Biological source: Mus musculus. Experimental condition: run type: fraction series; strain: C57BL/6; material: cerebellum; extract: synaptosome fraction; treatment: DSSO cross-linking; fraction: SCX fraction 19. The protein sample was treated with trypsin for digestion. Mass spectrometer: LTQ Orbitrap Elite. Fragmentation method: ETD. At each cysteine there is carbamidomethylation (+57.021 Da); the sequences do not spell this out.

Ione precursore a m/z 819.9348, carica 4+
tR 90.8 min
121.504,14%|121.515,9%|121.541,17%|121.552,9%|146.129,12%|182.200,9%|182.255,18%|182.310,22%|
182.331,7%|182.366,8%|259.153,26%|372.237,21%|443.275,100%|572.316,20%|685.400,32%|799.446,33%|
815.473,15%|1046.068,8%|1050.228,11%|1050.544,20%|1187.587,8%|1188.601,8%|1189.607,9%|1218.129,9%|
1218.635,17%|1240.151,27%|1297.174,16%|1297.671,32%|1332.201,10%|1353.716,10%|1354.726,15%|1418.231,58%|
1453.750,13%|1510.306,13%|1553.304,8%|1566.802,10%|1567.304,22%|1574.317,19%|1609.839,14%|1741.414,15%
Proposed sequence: KKPTPIQLNPAPDGSAVNGTSSAETNLEALQK (strong, 90%)
Modified residues: none; Chemical formula: C140H234N40O50; Theoretical neutral mass: 3275.6997 Da; Mass error: +3.2 ppm; Explained intensity: 67%; Backbone bonds with an ion: 10 of 31; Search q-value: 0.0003; Species: Mus musculus; Precursor neutral mass: 3275.710 Da; Residues whose order the peaks leave open: K2-S21, S22-E24
Annotated peaks:
c1 146.129
z2 259.153
z3 372.237
z4 443.275
z5 572.316
z6 685.400
z7 799.446
c21^2 1046.068
z11 1187.587
z11+i 1188.601
c24^2 1189.607
c25^2 1240.151
c26^2 1297.174
c26^2+i 1297.671
c27^2 1353.716
c28^2 1418.231
c29^2 1453.750
c30^2 1510.306
z31^2 1566.802
z31^2+i 1567.304
c31^2 1574.317